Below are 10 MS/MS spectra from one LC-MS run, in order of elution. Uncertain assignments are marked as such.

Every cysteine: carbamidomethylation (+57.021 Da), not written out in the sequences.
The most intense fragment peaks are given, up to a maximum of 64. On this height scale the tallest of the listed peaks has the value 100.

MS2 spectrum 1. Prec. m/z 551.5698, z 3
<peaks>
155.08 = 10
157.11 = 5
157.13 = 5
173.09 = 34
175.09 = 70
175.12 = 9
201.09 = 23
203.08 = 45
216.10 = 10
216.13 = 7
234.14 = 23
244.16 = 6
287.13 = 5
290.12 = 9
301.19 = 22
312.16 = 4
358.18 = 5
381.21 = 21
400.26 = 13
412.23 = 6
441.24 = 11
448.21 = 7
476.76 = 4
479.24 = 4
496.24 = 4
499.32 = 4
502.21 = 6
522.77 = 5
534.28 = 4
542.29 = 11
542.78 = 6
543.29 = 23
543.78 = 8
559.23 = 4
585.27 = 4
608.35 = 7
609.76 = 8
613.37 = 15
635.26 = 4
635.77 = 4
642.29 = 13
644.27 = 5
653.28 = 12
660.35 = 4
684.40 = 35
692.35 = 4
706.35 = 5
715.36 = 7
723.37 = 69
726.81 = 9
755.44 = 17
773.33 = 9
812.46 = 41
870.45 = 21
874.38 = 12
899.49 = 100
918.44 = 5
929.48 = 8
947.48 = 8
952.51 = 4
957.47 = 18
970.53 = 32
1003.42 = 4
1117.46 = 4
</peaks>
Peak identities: {"y1-H2O": 157.11, "a2": 173.09, "y1": 175.12, "b2": 201.09, "y4-NH3^2": 216.10, "y4": 448.21, "y9^2": 502.21, "y10^2": 559.23, "y5": 585.27, "y11^2": 609.76, "y6": 642.29, "y12-H2O^2": 644.27, "y12^2": 653.28, "y13^2": 726.81, "y7": 773.33, "y8": 874.38, "y9": 1003.42, "y10": 1117.46}
ID: AEFSTNETMGHSADR
Estimated probability: 0.99
PTMs: none
Molecular formula: C66H101N21O27S
Intensity explained: 19%

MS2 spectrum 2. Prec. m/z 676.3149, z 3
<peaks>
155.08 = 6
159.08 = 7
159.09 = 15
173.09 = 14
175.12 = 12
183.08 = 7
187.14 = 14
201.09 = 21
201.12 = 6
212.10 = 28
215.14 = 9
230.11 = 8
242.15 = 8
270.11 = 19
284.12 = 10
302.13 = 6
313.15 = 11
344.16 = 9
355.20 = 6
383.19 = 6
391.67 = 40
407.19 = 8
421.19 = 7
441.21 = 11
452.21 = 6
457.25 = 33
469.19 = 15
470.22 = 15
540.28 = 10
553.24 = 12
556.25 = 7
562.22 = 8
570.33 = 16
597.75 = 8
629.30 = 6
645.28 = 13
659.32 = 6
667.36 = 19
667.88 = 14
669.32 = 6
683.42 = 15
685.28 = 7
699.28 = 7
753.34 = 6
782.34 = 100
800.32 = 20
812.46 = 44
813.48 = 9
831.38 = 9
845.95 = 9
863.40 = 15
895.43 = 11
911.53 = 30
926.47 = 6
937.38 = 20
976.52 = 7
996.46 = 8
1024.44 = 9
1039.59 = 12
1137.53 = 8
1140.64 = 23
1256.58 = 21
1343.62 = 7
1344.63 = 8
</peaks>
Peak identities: {"a2": 173.09, "b2-H2O": 183.08, "b2": 201.09, "internal-PGD": 270.11, "b3-H2O": 284.12, "b3": 302.13, "internal-PGDI": 383.19, "y6^2": 391.67, "internal-PGDIS": 470.22, "y4": 556.25, "y5": 685.28, "b8-H2O": 753.34, "y6": 782.34, "y15^2": 863.40, "y7": 895.43, "y8": 996.46, "y10": 1256.58, "y11": 1343.62, "y11 iso1": 1344.63}
ID: EATPGDISPYTIPEEDRH
Estimated probability: 0.99
PTMs: none
Molecular formula: C87H131N23O33
Intensity explained: 37%

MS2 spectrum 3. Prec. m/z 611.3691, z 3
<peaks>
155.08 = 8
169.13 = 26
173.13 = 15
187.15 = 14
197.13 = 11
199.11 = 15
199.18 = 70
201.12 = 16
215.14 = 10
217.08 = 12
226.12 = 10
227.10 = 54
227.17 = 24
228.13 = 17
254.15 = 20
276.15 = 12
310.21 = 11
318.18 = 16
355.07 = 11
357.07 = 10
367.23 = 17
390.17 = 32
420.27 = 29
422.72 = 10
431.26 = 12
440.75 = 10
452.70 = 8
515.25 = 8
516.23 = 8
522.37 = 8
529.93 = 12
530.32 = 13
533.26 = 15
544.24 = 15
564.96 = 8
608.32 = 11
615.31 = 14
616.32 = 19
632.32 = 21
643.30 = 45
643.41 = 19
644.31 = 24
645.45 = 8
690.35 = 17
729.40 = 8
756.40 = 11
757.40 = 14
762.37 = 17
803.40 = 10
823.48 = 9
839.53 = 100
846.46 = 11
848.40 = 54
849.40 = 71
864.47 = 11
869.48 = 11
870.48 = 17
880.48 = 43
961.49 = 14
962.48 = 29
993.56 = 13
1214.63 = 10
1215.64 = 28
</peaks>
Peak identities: {"a2": 201.12, "internal-IPV": 310.21, "y3": 318.18, "internal-GIPV": 367.23, "y8^2": 420.27, "y4": 431.26, "b8^2": 440.75, "internal-PVLVL": 522.37, "y5": 530.32, "y6": 643.41, "b7": 823.48, "y8": 839.53, "b8": 880.48, "b9": 993.56}
ID: LDKPQLQGIPVLVLGNK
Estimated probability: 0.90
PTMs: none
Molecular formula: C84H146N22O23
Intensity explained: 25%

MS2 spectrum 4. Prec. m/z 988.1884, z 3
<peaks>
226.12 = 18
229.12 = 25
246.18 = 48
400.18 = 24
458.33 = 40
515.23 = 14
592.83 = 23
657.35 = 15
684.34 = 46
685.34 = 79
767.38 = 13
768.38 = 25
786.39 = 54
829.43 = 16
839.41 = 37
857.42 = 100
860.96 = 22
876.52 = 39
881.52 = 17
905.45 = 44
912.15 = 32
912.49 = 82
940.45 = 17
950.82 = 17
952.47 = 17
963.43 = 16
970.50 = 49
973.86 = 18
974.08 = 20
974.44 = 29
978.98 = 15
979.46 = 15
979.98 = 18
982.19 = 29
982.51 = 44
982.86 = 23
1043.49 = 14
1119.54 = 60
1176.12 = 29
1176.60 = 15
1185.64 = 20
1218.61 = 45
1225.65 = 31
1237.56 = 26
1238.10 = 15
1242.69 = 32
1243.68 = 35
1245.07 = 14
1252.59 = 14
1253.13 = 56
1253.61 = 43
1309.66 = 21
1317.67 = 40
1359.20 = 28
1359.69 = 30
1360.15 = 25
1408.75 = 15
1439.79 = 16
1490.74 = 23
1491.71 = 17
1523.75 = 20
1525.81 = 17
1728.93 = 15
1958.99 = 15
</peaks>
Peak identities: no ion series assigned
ID: no reliable match

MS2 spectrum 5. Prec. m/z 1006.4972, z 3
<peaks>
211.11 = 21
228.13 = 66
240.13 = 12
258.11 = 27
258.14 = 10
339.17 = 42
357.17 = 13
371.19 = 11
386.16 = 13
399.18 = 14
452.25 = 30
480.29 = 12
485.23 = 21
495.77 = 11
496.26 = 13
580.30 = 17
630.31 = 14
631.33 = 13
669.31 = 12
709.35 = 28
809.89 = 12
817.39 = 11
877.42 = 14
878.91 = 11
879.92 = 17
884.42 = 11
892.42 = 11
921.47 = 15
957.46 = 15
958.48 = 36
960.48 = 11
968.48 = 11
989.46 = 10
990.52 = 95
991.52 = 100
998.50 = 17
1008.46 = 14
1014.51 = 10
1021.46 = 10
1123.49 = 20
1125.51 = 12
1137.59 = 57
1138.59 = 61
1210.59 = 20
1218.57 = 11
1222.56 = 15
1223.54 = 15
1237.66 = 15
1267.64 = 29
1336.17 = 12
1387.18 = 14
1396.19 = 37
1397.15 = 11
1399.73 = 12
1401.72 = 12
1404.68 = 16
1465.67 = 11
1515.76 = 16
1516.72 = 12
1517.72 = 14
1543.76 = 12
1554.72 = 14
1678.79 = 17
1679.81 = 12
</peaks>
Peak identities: {"b2-NH3": 211.11, "b2": 228.13, "b3-H2O": 339.17, "b3": 357.17, "y4": 480.29, "b4": 485.23, "y9^2": 496.26, "b5-H2O": 580.30, "y8-NH3": 877.42, "b8": 884.42, "y16^2": 968.48, "y9": 991.52, "y10": 1138.59, "y21^2": 1210.59, "y11": 1237.66, "y24-NH3^2": 1387.18, "y13": 1515.76, "y14": 1678.79}
ID: VQEQLGNDVVEKYDYVFPEN(deam)GLVAYK
Estimated probability: 0.80

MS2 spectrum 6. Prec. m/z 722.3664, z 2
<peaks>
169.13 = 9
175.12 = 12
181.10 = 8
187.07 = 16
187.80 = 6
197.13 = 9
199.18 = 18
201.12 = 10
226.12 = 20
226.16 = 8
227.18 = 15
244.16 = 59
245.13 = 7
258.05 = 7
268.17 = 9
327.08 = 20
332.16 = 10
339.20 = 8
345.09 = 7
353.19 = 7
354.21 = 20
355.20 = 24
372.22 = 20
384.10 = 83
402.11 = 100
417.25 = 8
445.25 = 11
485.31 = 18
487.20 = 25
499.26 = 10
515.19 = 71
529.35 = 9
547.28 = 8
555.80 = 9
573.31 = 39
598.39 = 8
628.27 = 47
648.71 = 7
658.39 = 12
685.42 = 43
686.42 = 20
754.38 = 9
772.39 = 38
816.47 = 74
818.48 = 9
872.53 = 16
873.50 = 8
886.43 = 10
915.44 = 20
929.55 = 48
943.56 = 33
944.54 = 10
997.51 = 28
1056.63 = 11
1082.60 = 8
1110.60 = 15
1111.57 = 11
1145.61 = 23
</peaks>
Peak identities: {"internal-LL-CO": 199.18, "internal-SL": 201.12, "internal-QP": 226.12, "y2-H2O": 226.16, "internal-LL": 227.18, "y2": 244.16, "internal-LM": 245.13, "b2": 258.05, "b3-H2O": 327.08, "internal-LMS": 332.16, "internal-IQP": 339.20, "b3": 345.09, "y3-H2O": 354.21, "y3-NH3": 355.20, "y3": 372.22, "b4-H2O": 384.10, "b4": 402.11, "internal-LLMS": 445.25, "y4": 485.31, "a5": 487.20, "b5": 515.19, "y5": 598.39, "b6": 628.27, "y6": 685.42, "y7": 816.47, "y8": 929.55}
ID: CN(-nh3)SGLLMSLIQPK
Estimated probability: 0.75

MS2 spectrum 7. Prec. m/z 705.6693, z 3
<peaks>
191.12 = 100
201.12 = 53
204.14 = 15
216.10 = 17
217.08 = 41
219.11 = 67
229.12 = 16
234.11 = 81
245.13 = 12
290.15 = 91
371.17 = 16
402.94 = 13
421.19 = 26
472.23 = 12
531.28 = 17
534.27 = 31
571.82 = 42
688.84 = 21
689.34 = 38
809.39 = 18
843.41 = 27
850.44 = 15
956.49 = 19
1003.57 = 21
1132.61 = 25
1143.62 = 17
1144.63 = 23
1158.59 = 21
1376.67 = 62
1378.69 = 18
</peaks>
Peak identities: {"a2": 191.12, "internal-IS": 201.12, "y2-H2O": 216.10, "y2-NH3": 217.08, "b2": 219.11, "internal-ID": 229.12, "y2": 234.11, "internal-MI": 245.13, "b3": 290.15, "b4": 421.19, "b5": 534.27, "b12^2": 688.84, "b9": 1003.57, "b10": 1132.61, "b12": 1376.67}
ID: AFAMIIDKLEEDISSSMTN
Estimated probability: 0.90
PTMs: none
Molecular formula: C90H147N21O33S2
Intensity explained: 68%

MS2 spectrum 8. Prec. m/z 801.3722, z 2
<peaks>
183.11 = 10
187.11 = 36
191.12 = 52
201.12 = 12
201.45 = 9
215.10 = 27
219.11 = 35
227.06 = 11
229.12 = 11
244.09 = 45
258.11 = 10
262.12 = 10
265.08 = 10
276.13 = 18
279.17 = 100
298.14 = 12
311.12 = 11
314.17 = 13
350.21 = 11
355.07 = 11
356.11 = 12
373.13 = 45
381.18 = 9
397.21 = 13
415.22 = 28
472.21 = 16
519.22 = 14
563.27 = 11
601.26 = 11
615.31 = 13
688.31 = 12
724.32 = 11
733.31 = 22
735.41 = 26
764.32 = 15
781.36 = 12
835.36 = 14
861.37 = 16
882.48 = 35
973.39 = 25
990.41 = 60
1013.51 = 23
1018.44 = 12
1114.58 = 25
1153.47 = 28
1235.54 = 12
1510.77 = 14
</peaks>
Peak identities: {"internal-AF-CO": 191.12, "internal-AF": 219.11, "b2-NH3": 227.06, "b2": 244.09, "internal-QE": 258.11, "internal-NF": 262.12, "internal-FQ": 276.13, "y2": 279.17, "y3": 350.21, "b3-NH3": 356.11, "b3": 373.13, "b4": 472.21, "internal-NFQE": 519.22, "b6": 733.31, "b7": 861.37, "b8-NH3": 973.39, "b8": 990.41, "b9": 1153.47, "b10-NH3": 1235.54}
ID: DQEVNFQEYVAFL
Estimated probability: 0.99
PTMs: none
Molecular formula: C74H104N16O24
Intensity explained: 55%

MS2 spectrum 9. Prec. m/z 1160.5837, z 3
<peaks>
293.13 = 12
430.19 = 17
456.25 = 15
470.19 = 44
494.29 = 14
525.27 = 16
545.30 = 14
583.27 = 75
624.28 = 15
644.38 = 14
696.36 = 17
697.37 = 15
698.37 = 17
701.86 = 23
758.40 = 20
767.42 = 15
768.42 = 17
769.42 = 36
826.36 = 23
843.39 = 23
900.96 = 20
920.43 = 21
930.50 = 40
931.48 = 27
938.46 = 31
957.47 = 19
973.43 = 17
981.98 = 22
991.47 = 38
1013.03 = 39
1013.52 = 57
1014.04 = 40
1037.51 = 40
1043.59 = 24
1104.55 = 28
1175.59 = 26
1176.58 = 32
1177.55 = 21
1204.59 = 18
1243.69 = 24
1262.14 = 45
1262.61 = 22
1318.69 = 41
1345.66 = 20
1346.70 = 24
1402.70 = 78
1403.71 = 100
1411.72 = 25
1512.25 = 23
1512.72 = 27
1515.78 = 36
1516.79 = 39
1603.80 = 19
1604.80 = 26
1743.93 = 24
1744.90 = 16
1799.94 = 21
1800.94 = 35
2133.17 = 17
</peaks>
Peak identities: {"internal-DLNS": 430.19, "b4": 456.25, "y4": 494.29, "b5-H2O": 525.27, "y13^2": 701.86, "y14^2": 758.40, "b8-NH3": 826.36, "b8": 843.39, "y7": 920.43, "b9-H2O": 938.46, "y8": 991.47, "y9": 1104.55, "y10": 1175.59, "y22^2": 1262.14, "y23^2": 1318.69, "y13": 1402.70, "y13 iso1": 1403.71, "y27^2": 1512.25, "y14": 1515.78, "y14 iso1": 1516.79, "y16": 1743.93}
ID: LDLNSDGQLDFQEFLN(deam)LIGGLALACHESFLK via the M+1 peak
Estimated probability: 0.55
Also possible: LDLNSDGQLDFQEFLNLIGGLALACHESFLK via the M+2 peak, probability 0.25; LDLNSDGQLDFQ(deam)EFLNLIGGLALACHESFLK via the M+1 peak, probability 0.05

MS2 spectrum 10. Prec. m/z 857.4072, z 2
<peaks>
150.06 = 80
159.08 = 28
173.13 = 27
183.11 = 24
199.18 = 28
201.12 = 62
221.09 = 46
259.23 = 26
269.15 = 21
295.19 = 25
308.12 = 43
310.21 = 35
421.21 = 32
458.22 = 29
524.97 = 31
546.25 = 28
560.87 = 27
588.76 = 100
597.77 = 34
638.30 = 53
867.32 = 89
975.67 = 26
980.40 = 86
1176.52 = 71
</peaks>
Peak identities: {"y1": 150.06, "internal-SA": 159.08, "internal-TV-CO": 173.13, "internal-TV-H2O": 183.11, "internal-TV": 201.12, "y2": 221.09, "y3": 308.12, "y4": 421.21, "b7": 867.32, "b8": 980.40, "b10-H2O": 1176.52}
ID: YDCGEEILITVLSAM
Estimated probability: 0.90
PTMs: only the fixed ones
Molecular formula: C74H120N16O26S2
Intensity explained: 56%
Protein: Eukaryotic translation initiation factor 5A (Eif5a, A0A8C2MWQ9)
Protein positions: 127-141

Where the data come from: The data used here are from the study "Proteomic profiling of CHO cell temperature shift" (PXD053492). Sample organism: Cricetulus griseus. Experimental condition: strain: CHO-K1 (monoclonal antibody producing); material: cells; medium: SFM-II; treatment: temperature shift to 31 °C. Proteolysis: trypsin. Precursors were fragmented using HCD; instrument: Orbitrap Eclipse.